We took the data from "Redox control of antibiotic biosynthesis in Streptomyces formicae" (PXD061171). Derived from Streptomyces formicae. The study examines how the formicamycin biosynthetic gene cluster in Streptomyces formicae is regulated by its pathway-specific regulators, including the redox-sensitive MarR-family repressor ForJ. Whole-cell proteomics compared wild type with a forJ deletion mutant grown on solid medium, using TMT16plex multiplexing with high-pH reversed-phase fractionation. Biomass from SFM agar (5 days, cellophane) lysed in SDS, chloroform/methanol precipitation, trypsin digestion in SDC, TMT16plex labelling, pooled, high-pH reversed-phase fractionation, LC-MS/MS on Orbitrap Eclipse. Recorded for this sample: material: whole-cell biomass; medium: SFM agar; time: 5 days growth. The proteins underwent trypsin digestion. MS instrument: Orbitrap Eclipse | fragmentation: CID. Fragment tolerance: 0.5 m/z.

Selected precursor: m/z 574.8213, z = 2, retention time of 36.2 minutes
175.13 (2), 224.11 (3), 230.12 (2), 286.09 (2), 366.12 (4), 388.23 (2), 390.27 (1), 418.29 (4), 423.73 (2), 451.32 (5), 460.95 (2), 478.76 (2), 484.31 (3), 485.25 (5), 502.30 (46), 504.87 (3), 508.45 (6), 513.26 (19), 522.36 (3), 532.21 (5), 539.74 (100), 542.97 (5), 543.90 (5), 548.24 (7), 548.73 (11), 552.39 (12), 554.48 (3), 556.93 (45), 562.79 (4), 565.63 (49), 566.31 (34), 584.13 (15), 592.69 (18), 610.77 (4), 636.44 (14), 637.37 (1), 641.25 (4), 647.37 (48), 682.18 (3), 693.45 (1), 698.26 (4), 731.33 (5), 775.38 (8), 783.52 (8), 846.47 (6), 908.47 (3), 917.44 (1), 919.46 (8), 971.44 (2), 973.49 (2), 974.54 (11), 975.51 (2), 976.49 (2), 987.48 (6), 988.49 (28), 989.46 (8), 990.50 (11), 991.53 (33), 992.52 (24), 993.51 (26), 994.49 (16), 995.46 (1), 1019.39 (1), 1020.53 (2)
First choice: (tmtpro)-LNDQAQR (confident)
Monoisotopic mass: 1147.6270 Da
Error: +0.9 ppm
Intensity explained: 27%
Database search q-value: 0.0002
Source protein: Pup--protein ligase (pafA, A0ABY3WNA6)
Location: 425-431
Protein's organism: Streptomyces formicae
Fragment matches:
565.63,precursor-H2O++
647.37,b3
502.30,y4
974.54,b6
775.38,b4
846.47,b5
485.25,y4-NH3
532.21,b2
731.33,y6
418.29,b1
484.31,y4-H2O
175.13,y1
975.51,b6 isotope